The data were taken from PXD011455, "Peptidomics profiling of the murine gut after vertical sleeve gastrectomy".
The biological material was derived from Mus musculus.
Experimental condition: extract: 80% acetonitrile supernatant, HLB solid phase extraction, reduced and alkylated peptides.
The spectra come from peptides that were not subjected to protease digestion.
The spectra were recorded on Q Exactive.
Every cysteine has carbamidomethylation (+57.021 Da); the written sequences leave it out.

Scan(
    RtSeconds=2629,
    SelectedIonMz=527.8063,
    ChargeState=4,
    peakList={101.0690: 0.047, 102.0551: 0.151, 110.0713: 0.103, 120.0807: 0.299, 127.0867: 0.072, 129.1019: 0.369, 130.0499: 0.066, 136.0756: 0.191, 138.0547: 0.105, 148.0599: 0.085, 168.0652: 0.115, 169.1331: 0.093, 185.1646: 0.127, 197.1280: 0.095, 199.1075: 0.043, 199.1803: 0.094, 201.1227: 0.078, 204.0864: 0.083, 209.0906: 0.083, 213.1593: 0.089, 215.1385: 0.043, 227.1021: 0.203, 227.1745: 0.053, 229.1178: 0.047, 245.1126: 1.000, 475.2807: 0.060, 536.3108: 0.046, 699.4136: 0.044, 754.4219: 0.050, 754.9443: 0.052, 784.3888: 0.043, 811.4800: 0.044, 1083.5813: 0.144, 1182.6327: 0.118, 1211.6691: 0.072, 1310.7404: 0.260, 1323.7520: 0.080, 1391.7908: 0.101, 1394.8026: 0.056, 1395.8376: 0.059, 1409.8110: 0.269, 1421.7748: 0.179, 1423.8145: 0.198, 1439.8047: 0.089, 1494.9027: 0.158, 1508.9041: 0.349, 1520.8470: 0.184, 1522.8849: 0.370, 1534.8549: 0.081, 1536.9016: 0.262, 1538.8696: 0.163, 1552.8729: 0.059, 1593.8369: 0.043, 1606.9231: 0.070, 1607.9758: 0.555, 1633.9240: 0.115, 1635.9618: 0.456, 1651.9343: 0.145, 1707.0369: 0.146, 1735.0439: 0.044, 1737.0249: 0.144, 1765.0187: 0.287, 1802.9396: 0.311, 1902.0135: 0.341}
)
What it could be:
1. VPETGRKDTVVKVLIVEPE, probability 99%
Modifications: none | Theoretical neutral mass: 2107.1889 Da | Share of listed intensity explained: 45% | Precursor neutral mass: 2107.196 Da
Fragment matches: 102.06 -> E immonium | 130.05 -> y1-H2O | 148.06 -> y1 | 169.13 -> a2 | 197.13 -> b2 | 227.10 -> y2-H2O | 245.11 -> y2 | 1083.58 -> b10 | 1182.63 -> b11 | 1310.74 -> b12 | 1323.75 -> y12-NH3 | 1391.79 -> b13-H2O | 1409.81 -> b13 | 1494.90 -> a14 | 1522.88 -> b14 | 1607.98 -> a15 | 1635.96 -> b15 | 1735.04 -> b16 | 1765.02 -> y16-H2O